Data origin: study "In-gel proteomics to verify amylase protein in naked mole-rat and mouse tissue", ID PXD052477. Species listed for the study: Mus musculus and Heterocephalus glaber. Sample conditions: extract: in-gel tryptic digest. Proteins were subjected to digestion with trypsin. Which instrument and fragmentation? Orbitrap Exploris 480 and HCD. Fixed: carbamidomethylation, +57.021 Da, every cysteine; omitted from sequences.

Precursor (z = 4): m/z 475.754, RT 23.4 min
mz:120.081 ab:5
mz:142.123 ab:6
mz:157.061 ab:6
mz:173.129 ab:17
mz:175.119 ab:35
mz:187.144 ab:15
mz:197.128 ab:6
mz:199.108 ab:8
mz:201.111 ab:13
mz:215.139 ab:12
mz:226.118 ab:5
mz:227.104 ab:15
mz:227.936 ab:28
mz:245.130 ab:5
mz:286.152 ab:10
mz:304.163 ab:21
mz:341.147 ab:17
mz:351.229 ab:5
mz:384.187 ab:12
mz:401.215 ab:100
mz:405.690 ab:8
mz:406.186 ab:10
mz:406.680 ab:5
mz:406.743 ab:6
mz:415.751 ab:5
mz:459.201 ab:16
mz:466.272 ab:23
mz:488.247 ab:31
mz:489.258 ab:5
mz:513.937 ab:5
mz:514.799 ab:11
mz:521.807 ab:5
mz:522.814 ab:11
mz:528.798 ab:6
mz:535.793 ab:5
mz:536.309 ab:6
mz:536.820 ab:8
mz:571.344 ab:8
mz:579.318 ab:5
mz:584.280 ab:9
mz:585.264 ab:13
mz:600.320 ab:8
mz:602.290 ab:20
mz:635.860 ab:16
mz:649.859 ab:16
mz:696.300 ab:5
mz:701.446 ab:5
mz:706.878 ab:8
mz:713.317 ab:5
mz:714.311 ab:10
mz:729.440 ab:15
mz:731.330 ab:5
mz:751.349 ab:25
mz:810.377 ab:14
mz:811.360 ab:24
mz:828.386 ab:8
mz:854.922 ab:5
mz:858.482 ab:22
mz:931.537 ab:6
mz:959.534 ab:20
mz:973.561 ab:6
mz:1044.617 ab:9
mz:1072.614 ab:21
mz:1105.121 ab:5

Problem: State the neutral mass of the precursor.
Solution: Subtract 1.00728 from the m/z and multiply the result by 4: 1898.987 Da.

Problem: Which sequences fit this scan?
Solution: LTETRKPFVPENSPER
P(correct): 0.99

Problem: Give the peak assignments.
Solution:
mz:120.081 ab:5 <immonium F>
mz:142.123 ab:6 <n/a>
mz:157.061 ab:6 <n/a>
mz:173.129 ab:17 <n/a>
mz:175.119 ab:35 <y1>
mz:187.144 ab:15 <a2>
mz:197.128 ab:6 <b2-H2O>
mz:199.108 ab:8 <internal PE-CO>
mz:201.111 ab:13 <y3²⁺>
mz:215.139 ab:12 <b2>
mz:226.118 ab:5 <n/a>
mz:227.104 ab:15 <internal PE>
mz:227.936 ab:28 <n/a>
mz:245.130 ab:5 <internal PF>
mz:286.152 ab:10 <y2-H2O>
mz:304.163 ab:21 <y2>
mz:341.147 ab:17 <internal PEN>
mz:351.229 ab:5 <n/a>
mz:384.187 ab:12 <y3-NH3>
mz:401.215 ab:100 <y3>
mz:405.690 ab:8 <y7-H2O²⁺>
mz:406.186 ab:10 <y7-NH3²⁺>
mz:406.680 ab:5 <n/a>
mz:406.743 ab:6 <n/a>
mz:415.751 ab:5 <n/a>
mz:459.201 ab:16 <n/a>
mz:466.272 ab:23 <n/a>
mz:488.247 ab:31 <y4>
mz:489.258 ab:5 <n/a>
mz:513.937 ab:5 <n/a>
mz:514.799 ab:11 <n/a>
mz:521.807 ab:5 <n/a>
mz:522.814 ab:11 <n/a>
mz:528.798 ab:6 <n/a>
mz:535.793 ab:5 <n/a>
mz:536.309 ab:6 <n/a>
mz:536.820 ab:8 <b9²⁺>
mz:571.344 ab:8 <n/a>
mz:579.318 ab:5 <n/a>
mz:584.280 ab:9 <y5-H2O>
mz:585.264 ab:13 <y5-NH3>
mz:600.320 ab:8 <n/a>
mz:602.290 ab:20 <y5>
mz:635.860 ab:16 <n/a>
mz:649.859 ab:16 <b11²⁺>
mz:696.300 ab:5 <n/a>
mz:701.446 ab:5 <n/a>
mz:706.878 ab:8 <b12²⁺>
mz:713.317 ab:5 <y6-H2O>
mz:714.311 ab:10 <y6-NH3>
mz:729.440 ab:15 <n/a>
mz:731.330 ab:5 <y6>
mz:751.349 ab:25 <n/a>
mz:810.377 ab:14 <y7-H2O>
mz:811.360 ab:24 <y7-NH3>
mz:828.386 ab:8 <y7>
mz:854.922 ab:5 <b15-NH3²⁺>
mz:858.482 ab:22 <n/a>
mz:931.537 ab:6 <n/a>
mz:959.534 ab:20 <n/a>
mz:973.561 ab:6 <b8>
mz:1044.617 ab:9 <a9>
mz:1072.614 ab:21 <b9>
mz:1105.121 ab:5 <n/a>

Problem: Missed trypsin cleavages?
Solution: Uncut after R5; total 1.

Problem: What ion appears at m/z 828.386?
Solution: The peak at m/z 828.386 is y7: the last 7 residues (PENSPER), charge 1+.

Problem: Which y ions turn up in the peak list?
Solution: y1, y2, y3, y4, y5, y6 and y7.